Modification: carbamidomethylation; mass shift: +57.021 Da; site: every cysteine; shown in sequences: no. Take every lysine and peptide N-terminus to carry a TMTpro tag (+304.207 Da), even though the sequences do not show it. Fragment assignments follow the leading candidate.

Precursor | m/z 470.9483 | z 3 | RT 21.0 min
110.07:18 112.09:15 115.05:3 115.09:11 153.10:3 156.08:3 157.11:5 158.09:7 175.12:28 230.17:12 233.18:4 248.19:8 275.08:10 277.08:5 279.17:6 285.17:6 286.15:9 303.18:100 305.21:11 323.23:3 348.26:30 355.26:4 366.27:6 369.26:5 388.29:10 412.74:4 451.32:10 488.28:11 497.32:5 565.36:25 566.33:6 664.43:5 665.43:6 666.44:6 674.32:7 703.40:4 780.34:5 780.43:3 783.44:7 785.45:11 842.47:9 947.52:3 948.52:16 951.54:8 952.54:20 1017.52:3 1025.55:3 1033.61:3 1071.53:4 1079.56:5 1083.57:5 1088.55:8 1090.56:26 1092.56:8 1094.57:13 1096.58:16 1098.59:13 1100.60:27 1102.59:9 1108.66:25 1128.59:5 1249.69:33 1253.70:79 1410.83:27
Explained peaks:
- 175.12: y1 +R
- 303.18: y2 +Q
- 674.32: y6
- 369.26: b1^2+ +K
- 497.32: b4^2+ +AGQ
- 1108.66: b5 +D
- 157.11: y1-H2O
- 158.09: y1-NH3
- 285.17: y2-H2O
- 286.15: y2-NH3
- 1410.83: prec
- 112.09: R-NH3 immonium
- 305.21: tag ion
Assignment: KAGQDQR (very likely)
Modifications: only the fixed ones | Elemental formula: C47[13C]14H105N15[15N]4O18 | Matched intensity: 31% | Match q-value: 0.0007 | Organism: Rattus norvegicus | Observed mass: 1409.823 Da | Order taken from the database: A2-Q4

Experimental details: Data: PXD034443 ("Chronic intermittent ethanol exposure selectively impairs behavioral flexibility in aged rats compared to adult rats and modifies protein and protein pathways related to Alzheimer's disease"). The sample derives from Rattus norvegicus. Digestion was done with trypsin. The peptides were measured on Q Exactive HF.